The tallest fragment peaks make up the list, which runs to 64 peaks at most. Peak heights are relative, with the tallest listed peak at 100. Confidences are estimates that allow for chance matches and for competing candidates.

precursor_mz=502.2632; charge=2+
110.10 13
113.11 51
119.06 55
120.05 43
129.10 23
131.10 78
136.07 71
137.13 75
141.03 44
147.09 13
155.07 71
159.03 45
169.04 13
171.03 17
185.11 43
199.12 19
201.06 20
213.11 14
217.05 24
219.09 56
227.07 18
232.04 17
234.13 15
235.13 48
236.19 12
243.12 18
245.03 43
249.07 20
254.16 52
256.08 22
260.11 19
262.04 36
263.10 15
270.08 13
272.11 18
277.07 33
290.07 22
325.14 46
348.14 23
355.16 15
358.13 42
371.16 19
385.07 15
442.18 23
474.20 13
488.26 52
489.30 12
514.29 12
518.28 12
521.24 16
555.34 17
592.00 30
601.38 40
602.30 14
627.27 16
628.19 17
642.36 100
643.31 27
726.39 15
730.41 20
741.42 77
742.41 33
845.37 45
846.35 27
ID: GTDELYAVK(+8) (confidence 0.99)
PTMs: a heavy SILAC label on K9 | Calculated mass: 1002.5113 Da | Intensity explained: 37% | Backbone bonds with an ion: 7 of 8 | Source protein: Protein kinase C beta type (PRKCB, P05771) | Position in protein: 363-371 | Protein's organism: Homo sapiens | Residues the ladder does not order: G1-T2
Peak labels:
110.10 13 ?
113.11 51 ?
119.06 55 ?
120.05 43 ?
129.10 23 ?
131.10 78 a2
136.07 71 Imm-Y
137.13 75 y1-H2O
141.03 44 b2-H2O
147.09 13 ?
155.07 71 y1
159.03 45 b2
169.04 13 ?
171.03 17 ?
185.11 43 ?
199.12 19 ?
201.06 20 ?
213.11 14 ?
217.05 24 ?
219.09 56 ?
227.07 18 ?
232.04 17 ?
234.13 15 ?
235.13 48 ?
236.19 12 ?
243.12 18 ?
245.03 43 ?
249.07 20 ?
254.16 52 y2
256.08 22 b3-H2O
260.11 19 ?
262.04 36 ?
263.10 15 ?
270.08 13 ?
272.11 18 ?
277.07 33 ?
290.07 22 ?
325.14 46 y3
348.14 23 ?
355.16 15 ?
358.13 42 ?
371.16 19 ?
385.07 15 b4-H2O
442.18 23 ?
474.20 13 ?
488.26 52 y4
489.30 12 y4 isotope
514.29 12 ?
518.28 12 ?
521.24 16 ?
555.34 17 ?
592.00 30 ?
601.38 40 y5
602.30 14 y5 isotope
627.27 16 ?
628.19 17 ?
642.36 100 ?
643.31 27 ?
726.39 15 ?
730.41 20 y6
741.42 77 ?
742.41 33 ?
845.37 45 y7
846.35 27 y7 isotope

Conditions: Organism: Homo sapiens. Acquisition instrument: Orbitrap Fusion. MS2 resolution: low (0.5 m/z tolerance).